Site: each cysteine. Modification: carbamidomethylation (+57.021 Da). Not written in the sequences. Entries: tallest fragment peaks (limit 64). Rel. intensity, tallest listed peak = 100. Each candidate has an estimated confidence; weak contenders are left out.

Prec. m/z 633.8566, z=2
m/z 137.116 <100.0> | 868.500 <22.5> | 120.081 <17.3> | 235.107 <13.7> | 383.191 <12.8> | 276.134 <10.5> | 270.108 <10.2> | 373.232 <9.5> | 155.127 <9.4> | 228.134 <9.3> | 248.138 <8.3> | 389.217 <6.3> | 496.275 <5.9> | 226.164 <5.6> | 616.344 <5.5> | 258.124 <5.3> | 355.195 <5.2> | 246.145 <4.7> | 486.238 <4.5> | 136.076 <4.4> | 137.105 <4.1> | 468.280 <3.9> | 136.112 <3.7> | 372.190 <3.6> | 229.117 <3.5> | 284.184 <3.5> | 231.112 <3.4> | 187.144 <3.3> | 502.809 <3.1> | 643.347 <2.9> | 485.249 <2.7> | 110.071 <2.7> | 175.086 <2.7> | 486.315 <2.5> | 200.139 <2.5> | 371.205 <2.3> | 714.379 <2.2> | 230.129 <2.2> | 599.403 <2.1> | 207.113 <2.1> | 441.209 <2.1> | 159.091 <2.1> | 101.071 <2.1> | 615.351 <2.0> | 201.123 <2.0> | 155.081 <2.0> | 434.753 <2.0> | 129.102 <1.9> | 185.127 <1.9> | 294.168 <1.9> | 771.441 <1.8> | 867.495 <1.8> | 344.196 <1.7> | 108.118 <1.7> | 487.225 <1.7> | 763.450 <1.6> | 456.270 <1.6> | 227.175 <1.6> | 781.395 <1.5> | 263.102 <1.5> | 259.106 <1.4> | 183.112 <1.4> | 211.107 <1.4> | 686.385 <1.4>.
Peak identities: 120.081: F immonium; 137.116: y_1-18; 155.127: y_1; 226.164: y_2; 235.107: a_2; 263.102: b_2; 270.108: PGD internal; 373.232: y_3; 383.191: PGDL internal; 434.753: y_8(2+); 486.315: y_4; 496.275: PGDLI internal; 502.809: y_9(2+); 599.403: y_5; 643.347: PGDLIF internal; 771.441: y_7; 781.395: b_7; 868.500: y_8
Best hit: DFK[+8.0142]PGDLIFAK[+8.0142]
ID confidence: 99%
Modified residues: a heavy SILAC label on K3 and a heavy SILAC label on K11
Formula: C48[13C]12H91N9[15N]4O16
Precursor mass error: -0.3 ppm
Explained intensity: 60%
Bonds covered: 8 of 10
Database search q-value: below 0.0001
Protein match: PC4 and SFRS1-interacting protein (PSIP1, O75475)
Position in protein: 4-14
Organism: Homo sapiens
Residues the ladder does not order: D1-F2, G5-D6

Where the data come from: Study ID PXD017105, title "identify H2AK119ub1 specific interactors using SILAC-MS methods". Taxon: Homo sapiens. Experimental condition: strain: HEK293T; material: nuclear extract pull-down; extract: mononucleosome pull-down, in-gel digest; bait: H2AK119ub1 mononucleosome and unmodified H2A mononucleosome mixed. Digested with trypsin. Acquired on Q Exactive with HCD.